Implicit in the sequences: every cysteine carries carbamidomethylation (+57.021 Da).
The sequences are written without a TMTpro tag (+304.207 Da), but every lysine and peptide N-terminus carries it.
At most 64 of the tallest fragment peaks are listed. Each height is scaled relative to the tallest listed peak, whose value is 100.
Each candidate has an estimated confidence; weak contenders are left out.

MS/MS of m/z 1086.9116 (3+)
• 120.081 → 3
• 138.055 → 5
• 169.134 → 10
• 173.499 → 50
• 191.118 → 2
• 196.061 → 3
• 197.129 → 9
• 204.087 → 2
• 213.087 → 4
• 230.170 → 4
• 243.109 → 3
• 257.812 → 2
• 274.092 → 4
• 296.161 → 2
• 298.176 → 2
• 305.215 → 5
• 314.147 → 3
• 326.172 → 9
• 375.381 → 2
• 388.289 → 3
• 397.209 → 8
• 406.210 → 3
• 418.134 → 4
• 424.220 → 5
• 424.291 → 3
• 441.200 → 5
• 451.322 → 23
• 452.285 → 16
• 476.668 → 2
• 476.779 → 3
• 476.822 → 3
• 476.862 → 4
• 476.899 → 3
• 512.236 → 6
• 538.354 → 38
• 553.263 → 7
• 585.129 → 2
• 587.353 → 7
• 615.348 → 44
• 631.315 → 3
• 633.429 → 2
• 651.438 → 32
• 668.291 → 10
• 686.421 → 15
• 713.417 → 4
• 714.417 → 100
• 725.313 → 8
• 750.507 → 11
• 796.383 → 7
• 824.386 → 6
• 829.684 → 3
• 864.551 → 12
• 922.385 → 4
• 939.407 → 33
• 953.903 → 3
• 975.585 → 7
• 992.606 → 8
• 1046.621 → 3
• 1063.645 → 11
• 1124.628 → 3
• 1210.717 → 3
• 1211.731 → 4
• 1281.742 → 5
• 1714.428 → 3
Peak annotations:
120.081 immonium F
169.134 int VP-CO
197.129 int VP
213.087 int DP
243.109 int QN
296.161 int PPT
305.215 intact tag
314.147 int AQN
326.172 int PVE
397.209 int PVEA
424.220 int PPTQ
424.291 a1
441.200 int DPVE
451.322 y1
452.285 b1
538.354 y2
553.263 int PPTQE
587.353 a2
615.348 b2
633.429 y3-H2O
651.438 y3
668.291 int PPTQED
686.421 a3
714.417 b3
750.507 y4
864.551 y5
975.585 y6-NH3
992.606 y6
1046.621 y7-NH3
1063.645 y7
1210.717 y8
1211.731 y8 isotope
1281.742 y9
Best match: FYVPPTQEDGVDPVEAFAQNVLSK (0.99)
Modified residues: only the fixed ones
Elemental formula: C137[13C]14H230N30[15N]4O45
Monoisotopic mass: 3257.7105 Da
Backbone bonds with an ion: 12 of 23
From protein: FACT complex subunit SSRP1 (Ssrp1, Q08943)
Taxon: Mus musculus
Residues the ladder does not order: P4-E15

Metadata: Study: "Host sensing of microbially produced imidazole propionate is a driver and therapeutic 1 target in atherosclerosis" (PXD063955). The sample originates from Mus musculus. Digest: trypsin. Measured on Orbitrap Fusion (HCD).